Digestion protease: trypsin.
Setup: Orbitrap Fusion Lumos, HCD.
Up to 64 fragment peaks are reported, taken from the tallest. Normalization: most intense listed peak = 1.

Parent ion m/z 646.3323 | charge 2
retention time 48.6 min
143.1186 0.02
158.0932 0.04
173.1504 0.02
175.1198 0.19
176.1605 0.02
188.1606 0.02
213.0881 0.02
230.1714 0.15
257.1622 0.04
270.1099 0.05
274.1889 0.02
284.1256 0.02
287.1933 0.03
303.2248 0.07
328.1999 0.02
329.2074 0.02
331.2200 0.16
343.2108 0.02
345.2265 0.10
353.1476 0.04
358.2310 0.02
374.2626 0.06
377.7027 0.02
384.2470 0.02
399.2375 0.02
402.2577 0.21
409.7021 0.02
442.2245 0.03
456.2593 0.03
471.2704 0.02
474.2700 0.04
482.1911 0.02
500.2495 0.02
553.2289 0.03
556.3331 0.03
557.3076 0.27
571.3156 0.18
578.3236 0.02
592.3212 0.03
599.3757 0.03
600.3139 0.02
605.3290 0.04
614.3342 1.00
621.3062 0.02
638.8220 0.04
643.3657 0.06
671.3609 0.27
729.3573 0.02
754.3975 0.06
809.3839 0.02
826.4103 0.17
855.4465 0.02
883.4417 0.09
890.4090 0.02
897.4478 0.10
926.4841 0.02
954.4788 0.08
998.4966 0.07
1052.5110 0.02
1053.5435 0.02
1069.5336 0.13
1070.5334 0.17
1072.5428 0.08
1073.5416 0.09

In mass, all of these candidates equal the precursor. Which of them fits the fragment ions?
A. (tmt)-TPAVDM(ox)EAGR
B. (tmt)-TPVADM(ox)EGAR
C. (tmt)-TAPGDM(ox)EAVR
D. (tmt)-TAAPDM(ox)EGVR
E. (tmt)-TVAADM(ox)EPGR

Option C, (tmt)-TAPGDM(ox)EAVR. In terms of matched b and y ions, the counts are 2 for A, 2 for B, 10 for C, 5 for D and 2 for E.

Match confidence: very strong, 99%
Peak labels: 158.0932 is y1-NH3 | 175.1198 is y1 | 230.1714 is cleaved tag | 257.1622 is y2-NH3 | 270.1099 is int(PGD) | 274.1889 is y2 | 303.2248 is a1 | 328.1999 is y3-NH3 | 331.2200 is b1 | 345.2265 is y3 | 374.2626 is a2 | 384.2470 is b2-H2O | 402.2577 is b2 | 456.2593 is y4-H2O | 474.2700 is y4 | 556.3331 is b4 | 557.3076 is y5-CH4SO | 614.3342 is precursor-CH4SO^2 | 621.3062 is y5 | 643.3657 is a5 | 671.3609 is b5 | 729.3573 is y7-CH4SO | 754.3975 is b6-CH4SO | 826.4103 is y8-CH4SO | 883.4417 is b7-CH4SO | 890.4090 is y8 | 897.4478 is y9-CH4SO | 954.4788 is b8-CH4SO | 1053.5435 is b9-CH4SO